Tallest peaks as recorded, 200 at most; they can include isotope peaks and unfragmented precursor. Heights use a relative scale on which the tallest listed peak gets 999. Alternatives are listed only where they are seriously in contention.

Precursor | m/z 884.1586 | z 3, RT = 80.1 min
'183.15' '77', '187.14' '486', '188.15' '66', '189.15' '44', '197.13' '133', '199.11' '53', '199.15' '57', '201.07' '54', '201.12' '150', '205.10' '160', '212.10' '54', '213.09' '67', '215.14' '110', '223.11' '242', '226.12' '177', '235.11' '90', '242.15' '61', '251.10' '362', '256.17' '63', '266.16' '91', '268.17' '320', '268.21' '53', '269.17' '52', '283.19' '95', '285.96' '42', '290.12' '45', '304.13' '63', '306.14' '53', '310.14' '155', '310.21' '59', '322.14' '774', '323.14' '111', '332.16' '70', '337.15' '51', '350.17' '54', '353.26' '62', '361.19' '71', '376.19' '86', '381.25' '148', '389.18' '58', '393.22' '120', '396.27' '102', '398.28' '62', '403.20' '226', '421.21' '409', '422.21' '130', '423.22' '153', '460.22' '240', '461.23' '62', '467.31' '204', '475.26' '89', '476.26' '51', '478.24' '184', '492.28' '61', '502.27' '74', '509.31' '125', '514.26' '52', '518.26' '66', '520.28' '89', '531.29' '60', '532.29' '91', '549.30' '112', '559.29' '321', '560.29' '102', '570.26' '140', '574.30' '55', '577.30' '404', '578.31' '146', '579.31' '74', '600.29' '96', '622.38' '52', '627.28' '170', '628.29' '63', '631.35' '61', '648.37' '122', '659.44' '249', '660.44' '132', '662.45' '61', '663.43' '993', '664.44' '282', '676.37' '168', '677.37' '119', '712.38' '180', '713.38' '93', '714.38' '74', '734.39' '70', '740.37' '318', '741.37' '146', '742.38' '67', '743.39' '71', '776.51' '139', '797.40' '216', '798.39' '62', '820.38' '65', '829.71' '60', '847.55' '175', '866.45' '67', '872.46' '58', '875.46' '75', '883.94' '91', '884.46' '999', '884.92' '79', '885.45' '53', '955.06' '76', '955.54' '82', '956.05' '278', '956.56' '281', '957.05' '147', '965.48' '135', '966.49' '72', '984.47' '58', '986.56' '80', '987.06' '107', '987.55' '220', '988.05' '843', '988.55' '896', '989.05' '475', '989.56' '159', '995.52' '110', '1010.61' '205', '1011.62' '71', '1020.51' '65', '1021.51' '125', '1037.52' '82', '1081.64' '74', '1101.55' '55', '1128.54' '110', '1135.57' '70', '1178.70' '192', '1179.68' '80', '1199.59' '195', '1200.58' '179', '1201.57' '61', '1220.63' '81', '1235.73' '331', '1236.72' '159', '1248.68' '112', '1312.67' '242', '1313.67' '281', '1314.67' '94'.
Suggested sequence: SYAVVGVPPDIM(+15.99)GIGPAYAIPVALQK(+8.01) (0.98)
PTMs: oxidation on M12 and a heavy SILAC label on K26; Molecular formula: C117[13C]6H196N26[15N]2O34S; Matched intensity: 55%; Bond coverage: 15 of 25
Explained peaks:
283.19	y2
396.27	y3
467.31	y4
663.43	y6
776.51	y7
847.55	y8
1010.61	y9
1178.70	y11
1235.73	y12
988.05	y19^2
251.10	b2
322.14	b3
421.21	b4
520.28	b5
577.30	b6
676.37	b7
266.16	y2-17
956.05	y19-64^2
304.13	b3-18
403.20	b4-18
502.27	b5-18
559.29	b6-18
223.11	a2
393.22	a4
492.28	a5
549.30	a6
648.37	a7
197.13	int(VP)
199.15	int(VV)
213.09	int(PD)
226.12	int(GPA)
235.11	int(YA)
242.15	int(LQ)
256.17	int(VVG)
268.17	int(IGP)
306.14	int(AYA)
310.14	int(PPD)
310.21	int(IPV)
332.16	int(PAY)
381.25	int(AIPV)
389.18	int(GPAY)
423.22	int(PPDI)
509.31	int(PVALQ)
570.26	int(PPDIM(+15.99))
627.28	int(PPDIM(+15.99)G)
323.14	b3 iso1
422.21	b4 iso1
560.29	b6-18 iso1
578.31	b6 iso1
579.31	b6 iso2
628.29	int(PPDIM(+15.99)G) iso1
664.44	y6 iso1
677.37	b7 iso1
988.55	y19^2 iso1
989.05	y19^2 iso2
989.56	y19^2 iso3
1011.62	y9 iso1

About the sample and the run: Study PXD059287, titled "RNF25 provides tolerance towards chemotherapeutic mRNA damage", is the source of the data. Source organism: Homo sapiens. Digestion enzyme: trypsin. Fragmentation: HCD; instrument: Q Exactive Plus.